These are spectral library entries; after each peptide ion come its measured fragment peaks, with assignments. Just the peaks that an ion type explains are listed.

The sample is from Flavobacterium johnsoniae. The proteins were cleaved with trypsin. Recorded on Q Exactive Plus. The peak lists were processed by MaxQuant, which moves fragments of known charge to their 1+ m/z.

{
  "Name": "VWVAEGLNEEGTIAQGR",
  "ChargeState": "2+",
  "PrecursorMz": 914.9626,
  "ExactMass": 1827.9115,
  "mass": [232.140, 258.160, 286.154, 300.155, 360.197, 385.223, 431.236, 544.317, 702.387, 831.434, 960.469, 1074.516, 1187.593, 1244.627, 1356.649, 1373.658, 1444.691, 1543.778],
  "rel": [124, 318, 999, 95, 88, 265, 202, 62, 287, 192, 77, 539, 73, 744, 92, 340, 797, 325],
  "assignment": ["y2", "a2", "b2", "int. VAE", "y3", "b3", "y4", "y5", "y7", "y8", "y9", "y10", "y11", "y12", "y13-NH3", "y13", "y14", "y15"]
}
Certainty: 0.99